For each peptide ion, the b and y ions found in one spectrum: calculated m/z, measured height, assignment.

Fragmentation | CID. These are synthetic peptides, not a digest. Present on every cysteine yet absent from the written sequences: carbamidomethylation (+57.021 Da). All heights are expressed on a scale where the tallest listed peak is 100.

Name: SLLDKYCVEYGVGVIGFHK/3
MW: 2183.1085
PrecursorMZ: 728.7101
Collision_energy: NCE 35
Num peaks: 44
244.634 2 y4++
284.172 6 y2
314.207 4 b3
350.711 12 y6++
360.700 5 b6++
379.221 6 y7++
428.756 5 y8++
429.234 5 b4
431.240 6 y3
457.266 11 y9++
488.262 14 y4
490.250 5 b8++
538.798 12 y10++
554.771 6 b9++
557.329 9 b5
601.346 21 y5
603.319 4 y11++
636.302 9 b10++
652.854 14 y12++
664.813 19 b11++
700.414 54 y6
714.347 34 b12++
720.393 100 b6
742.858 6 b13++
757.436 40 y7
792.392 5 b14++
814.401 15 y14++
848.934 12 b15++
856.504 12 y8
877.445 8 b16++
878.448 22 y15++
880.423 13 b7
913.525 24 y9
935.961 20 y16++
950.979 61 b17++
979.492 20 b8
992.503 32 y17++
1019.509 19 b18++
1076.589 8 y10
1108.534 12 b9
1205.631 4 y11
1271.598 6 b10
1328.619 7 b11
1427.688 1 b12

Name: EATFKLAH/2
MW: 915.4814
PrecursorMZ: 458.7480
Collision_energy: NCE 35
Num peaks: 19
156.077 100 y1
201.087 12 b2
227.114 21 y2
234.650 4 y4++
289.153 1 b5++
302.135 6 b3
308.184 12 y5++
340.198 29 y3
345.695 2 b6++
358.708 98 y6++
381.213 3 b7++
394.227 44 y7++
468.293 40 y4
577.298 3 b5
615.361 44 y5
690.382 7 b6
716.409 59 y6
761.419 61 b7
787.446 3 y7

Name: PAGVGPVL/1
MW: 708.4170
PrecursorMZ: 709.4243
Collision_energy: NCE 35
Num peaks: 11
226.119 9 b3
231.170 1 y2
325.187 26 b4
328.223 13 y3
382.208 34 b5
385.245 44 y4
479.261 12 b6
484.313 14 y5
541.334 41 y6
578.330 100 b7
612.372 8 y7